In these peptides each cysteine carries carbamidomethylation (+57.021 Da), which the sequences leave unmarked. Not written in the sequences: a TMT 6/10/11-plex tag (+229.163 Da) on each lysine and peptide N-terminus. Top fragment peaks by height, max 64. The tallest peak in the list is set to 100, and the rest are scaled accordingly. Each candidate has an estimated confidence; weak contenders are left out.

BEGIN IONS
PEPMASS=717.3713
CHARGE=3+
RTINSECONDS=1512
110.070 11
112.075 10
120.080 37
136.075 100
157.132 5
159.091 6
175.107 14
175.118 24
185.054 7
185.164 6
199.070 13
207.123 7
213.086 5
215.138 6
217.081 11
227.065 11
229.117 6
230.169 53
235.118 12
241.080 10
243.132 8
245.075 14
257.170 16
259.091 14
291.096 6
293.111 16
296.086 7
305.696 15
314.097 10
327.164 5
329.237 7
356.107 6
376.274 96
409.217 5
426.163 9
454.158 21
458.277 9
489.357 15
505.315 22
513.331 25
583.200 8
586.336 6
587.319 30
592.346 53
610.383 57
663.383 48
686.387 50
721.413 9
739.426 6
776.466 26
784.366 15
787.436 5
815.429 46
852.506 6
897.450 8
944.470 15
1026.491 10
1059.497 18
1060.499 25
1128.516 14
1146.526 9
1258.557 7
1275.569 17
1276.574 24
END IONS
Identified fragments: y1 +K 376.274; y2 +E 505.315; y3 +S 592.346; y4 +A 663.383; y5 +L 776.466; b1 +V 329.237; b2 +E 458.277; b3 +E 587.319; b4 +V 686.387; b5 +E 815.429; b6 +E 944.470; b7 +D 1059.497; b8 +S 1146.526; b9 +E 1275.569; b8-H2O 1128.516; a5 787.436; intact tag 230.169; b9+i 1276.574
Proposed sequence: VEEVEEDSEVLASEK [firm]
PTMs: only the fixed ones
Formula: C86[13C]8H154N18[15N]2O36
Calculated mass: 2149.1044 Da
Precursor mass error: -5.7 ppm
Order taken from the database: none

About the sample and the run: The proteins underwent trypsin digestion. The spectra were recorded with HCD fragmentation.